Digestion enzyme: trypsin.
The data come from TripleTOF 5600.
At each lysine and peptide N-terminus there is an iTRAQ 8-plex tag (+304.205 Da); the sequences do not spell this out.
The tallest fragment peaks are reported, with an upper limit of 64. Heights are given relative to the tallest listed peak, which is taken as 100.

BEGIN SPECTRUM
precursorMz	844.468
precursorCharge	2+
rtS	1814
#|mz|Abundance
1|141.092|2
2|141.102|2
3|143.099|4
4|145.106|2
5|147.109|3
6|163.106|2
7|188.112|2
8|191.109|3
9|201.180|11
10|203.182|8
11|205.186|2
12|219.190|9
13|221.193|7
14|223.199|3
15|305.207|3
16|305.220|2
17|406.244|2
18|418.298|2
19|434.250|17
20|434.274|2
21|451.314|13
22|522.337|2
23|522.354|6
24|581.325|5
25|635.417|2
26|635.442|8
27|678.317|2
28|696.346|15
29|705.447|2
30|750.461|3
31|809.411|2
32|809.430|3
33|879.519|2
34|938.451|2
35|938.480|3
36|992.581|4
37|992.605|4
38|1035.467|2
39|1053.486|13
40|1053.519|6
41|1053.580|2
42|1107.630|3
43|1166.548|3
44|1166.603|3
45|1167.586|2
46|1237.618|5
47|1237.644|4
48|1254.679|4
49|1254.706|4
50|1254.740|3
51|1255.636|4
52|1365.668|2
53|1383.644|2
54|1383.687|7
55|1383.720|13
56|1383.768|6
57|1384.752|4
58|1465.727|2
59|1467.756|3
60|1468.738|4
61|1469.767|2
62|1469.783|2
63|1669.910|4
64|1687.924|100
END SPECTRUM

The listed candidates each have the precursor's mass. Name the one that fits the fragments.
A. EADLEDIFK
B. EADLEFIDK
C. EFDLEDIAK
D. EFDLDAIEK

Best fit: C

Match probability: 99%
Peaks accounted for: 451.314 -> y1 | 522.354 -> y2 | 635.442 -> y3 | 750.461 -> y4 | 879.519 -> y5 | 992.605 -> y6 | 1107.630 -> y7 | 1254.679 -> y8 | 434.250 -> b1 | 581.325 -> b2 | 696.346 -> b3 | 809.430 -> b4 | 938.480 -> b5 | 1053.519 -> b6 | 1166.603 -> b7 | 1237.618 -> b8 | 1237.644 -> y8-17